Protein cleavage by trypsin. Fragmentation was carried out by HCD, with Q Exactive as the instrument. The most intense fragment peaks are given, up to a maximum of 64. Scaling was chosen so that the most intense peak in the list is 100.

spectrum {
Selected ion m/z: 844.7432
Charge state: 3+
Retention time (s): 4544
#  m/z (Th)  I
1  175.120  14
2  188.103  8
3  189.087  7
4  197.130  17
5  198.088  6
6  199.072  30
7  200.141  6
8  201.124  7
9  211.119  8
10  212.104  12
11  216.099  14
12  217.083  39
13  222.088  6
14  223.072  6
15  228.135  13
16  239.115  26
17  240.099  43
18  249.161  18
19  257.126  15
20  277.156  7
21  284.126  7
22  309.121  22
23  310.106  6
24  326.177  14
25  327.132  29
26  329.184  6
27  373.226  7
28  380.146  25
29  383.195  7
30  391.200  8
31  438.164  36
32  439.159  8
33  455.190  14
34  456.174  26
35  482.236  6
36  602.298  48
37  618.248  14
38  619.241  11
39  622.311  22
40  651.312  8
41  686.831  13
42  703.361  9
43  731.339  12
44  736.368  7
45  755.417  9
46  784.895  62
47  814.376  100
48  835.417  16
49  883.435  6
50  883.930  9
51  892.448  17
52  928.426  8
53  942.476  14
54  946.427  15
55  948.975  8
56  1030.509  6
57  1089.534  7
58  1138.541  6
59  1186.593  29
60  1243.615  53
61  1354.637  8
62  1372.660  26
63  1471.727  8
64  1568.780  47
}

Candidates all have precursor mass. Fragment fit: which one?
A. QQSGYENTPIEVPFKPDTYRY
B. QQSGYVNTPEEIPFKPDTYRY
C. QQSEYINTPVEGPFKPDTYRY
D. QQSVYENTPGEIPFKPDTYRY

C
Matched b and y ions: 7 for A, 7 for B, 19 for C and 7 for D.

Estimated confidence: very strong
Ions assigned: y4 = 602.298, y6 = 814.376, y7 = 942.476, y8 = 1089.534, y9 = 1186.593, y10 = 1243.615, y10++ = 622.311, y11 = 1372.660, y11++ = 686.831, y12 = 1471.727, y12++ = 736.368, y13 = 1568.780, y13++ = 784.895, y14++ = 835.417, y15++ = 892.448, y16++ = 948.975, y17++ = 1030.509, y19++ = 1138.541, b2 = 257.126, y11-H2O = 1354.637, y15-H2O++ = 883.435, y15-NH3++ = 883.930, b2-H2O = 239.115, b2-NH3 = 240.099, b3-NH3 = 327.132, b4-H2O = 455.190, b4-NH3 = 456.174, b5-H2O = 618.248, b5-NH3 = 619.241, b6-H2O = 731.339, b8-H2O = 946.427, int. QS-CO = 188.103, int. SE-CO = 189.087, int. PV = 197.130, int. QS-H2O = 198.088, int. SE-H2O = 199.072, int. IN-CO = 200.141, int. QS = 216.099, int. SE = 217.083, int. IN = 228.135, int. YI-CO = 249.161, int. YI = 277.156, int. EGP = 284.126, int. INT = 329.184, int. PFK = 373.226, int. SEY = 380.146, int. PVEG = 383.195, int. YIN = 391.200